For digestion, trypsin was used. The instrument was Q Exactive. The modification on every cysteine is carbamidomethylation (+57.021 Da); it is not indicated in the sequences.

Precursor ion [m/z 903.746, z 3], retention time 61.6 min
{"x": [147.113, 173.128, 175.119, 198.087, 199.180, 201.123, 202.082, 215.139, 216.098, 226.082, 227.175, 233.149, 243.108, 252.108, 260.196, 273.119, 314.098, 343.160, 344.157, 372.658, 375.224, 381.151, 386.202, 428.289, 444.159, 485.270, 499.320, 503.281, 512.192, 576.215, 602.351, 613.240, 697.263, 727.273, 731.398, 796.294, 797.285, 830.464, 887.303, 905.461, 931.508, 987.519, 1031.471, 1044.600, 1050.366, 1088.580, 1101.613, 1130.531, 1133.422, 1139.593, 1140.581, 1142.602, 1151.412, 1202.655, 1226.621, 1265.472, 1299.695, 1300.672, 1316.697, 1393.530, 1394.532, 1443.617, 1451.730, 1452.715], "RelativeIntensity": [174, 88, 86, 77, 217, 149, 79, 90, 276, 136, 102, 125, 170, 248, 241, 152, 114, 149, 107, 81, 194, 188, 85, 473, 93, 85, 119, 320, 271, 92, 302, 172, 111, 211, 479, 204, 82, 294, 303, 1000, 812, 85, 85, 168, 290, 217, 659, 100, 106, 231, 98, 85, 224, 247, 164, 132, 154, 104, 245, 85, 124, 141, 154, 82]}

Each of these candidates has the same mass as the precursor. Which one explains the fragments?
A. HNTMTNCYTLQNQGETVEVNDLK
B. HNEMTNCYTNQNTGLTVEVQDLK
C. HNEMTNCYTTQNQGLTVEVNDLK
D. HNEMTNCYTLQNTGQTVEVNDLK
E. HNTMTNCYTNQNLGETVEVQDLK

Answer: B
Matched ions (b and y): 4 for A, 25 for B, 13 for C, 13 for D and 9 for E.

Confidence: 99%
Interpreted peaks:
ion	m/z
y1	147.113
int TV-CO	173.128
int TN-H2O	198.087
int TV	201.123
int LT	215.139
int TN	216.098
int NQ	243.108
b2	252.108
y2	260.196
int NTG	273.119
int VQD	343.160
int TNQ	344.157
y3	375.224
b3	381.151
int NTGL	386.202
b7 2+	444.159
y4-H2O	485.270
y4	503.281
b4	512.192
b9 2+	576.215
y5	602.351
b5	613.240
b11 2+	697.263
b6	727.273
y6	731.398
b13-NH3 2+	796.294
y7	830.464
b7	887.303
y8	931.508
y9	1044.600
b8	1050.366
y10	1101.613
b9-H2O	1133.422
b9	1151.412
y11	1202.655
b10	1265.472
y12-NH3	1299.695
y12	1316.697
b11	1393.530
b11 iso1	1394.532